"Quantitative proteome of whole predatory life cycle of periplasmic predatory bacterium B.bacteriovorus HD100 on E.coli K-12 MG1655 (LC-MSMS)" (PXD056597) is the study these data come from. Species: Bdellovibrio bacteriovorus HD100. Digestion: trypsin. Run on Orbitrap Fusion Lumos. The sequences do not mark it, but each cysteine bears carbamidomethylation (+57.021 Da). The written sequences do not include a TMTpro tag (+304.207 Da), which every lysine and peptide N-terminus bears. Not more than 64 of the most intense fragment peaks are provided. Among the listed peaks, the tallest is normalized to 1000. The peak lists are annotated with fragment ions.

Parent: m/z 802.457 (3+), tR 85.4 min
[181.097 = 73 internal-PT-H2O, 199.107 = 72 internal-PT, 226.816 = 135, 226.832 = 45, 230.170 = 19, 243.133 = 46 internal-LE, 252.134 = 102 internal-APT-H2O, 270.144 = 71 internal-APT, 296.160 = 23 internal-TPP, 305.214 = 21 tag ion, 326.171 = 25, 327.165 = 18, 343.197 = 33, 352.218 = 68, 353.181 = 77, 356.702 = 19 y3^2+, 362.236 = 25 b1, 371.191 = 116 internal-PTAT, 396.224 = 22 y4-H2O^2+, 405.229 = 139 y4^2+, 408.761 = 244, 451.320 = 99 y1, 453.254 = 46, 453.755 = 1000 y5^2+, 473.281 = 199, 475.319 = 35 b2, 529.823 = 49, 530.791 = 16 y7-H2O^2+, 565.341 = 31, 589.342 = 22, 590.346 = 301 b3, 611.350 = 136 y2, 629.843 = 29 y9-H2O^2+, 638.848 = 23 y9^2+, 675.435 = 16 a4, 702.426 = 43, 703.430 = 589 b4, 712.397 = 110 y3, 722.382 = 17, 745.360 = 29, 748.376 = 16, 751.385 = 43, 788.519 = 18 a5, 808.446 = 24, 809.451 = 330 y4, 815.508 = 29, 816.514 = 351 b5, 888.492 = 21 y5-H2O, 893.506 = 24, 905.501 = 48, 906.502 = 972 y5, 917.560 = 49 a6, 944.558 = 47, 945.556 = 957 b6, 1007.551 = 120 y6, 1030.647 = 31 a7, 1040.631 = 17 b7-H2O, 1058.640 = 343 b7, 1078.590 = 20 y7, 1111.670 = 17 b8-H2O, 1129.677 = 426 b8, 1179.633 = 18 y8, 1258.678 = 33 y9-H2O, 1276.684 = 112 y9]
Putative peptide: GLDLLEIAPTATPPTCK
Est. probability: 0.99
PTMs: only the fixed ones | Monoisotopic mass: 2404.3533 Da | Explained intensity: 84% | Bond coverage: 16 of 16 | Source protein: Translation initiation factor IF-3 (infC, Q6MMK9) | Protein's organism: Bdellovibrio bacteriovorus | Order not shown by the fragments: none